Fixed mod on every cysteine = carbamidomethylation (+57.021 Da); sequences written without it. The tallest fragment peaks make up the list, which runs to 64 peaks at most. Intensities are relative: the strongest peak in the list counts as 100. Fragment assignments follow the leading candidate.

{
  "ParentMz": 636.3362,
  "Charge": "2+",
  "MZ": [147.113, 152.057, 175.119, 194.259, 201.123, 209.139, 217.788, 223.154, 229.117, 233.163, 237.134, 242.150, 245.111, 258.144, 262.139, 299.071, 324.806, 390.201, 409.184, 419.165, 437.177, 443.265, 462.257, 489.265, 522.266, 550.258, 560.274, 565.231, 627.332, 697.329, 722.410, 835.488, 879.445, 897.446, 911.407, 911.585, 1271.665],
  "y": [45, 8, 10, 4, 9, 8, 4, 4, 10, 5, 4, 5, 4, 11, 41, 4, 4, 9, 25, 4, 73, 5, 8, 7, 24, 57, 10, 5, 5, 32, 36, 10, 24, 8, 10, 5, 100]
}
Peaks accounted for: {"y_1": 147.113, "y_2": 262.139, "y_4": 462.257, "y_6": 722.410, "y_7": 835.488, "b_4": 437.177, "b_5": 550.258, "b_6": 697.329, "b_8": 897.446, "y_2-NH3": 245.111, "b_4-H2O": 419.165, "a_4": 409.184, "a_5": 522.266, "precursor-H2O 2+": 627.332, "precursor": 1271.665, "int LS": 201.123, "int LD": 229.117}
Likeliest peptide: (pyro)-QSTHIFLSLDK
Confidence: confident
Competing matches: nothing close
Calculated monoisotopic mass: 1270.6558 Da; Matched intensity: 77%; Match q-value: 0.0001; Protein: Methionine--tRNA ligase, cytoplasmic (mars-1, Q20970); Precursor neutral mass: 1270.658 Da; Order not shown by the fragments: Q1-H4

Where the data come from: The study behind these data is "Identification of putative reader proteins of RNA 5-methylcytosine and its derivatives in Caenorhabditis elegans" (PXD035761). Source species: Caenorhabditis elegans. Digest: trypsin. MS used: Q Exactive. These are deconvoluted peaks, so an ion of higher charge, the precursor included, can appear at its 1+ m/z.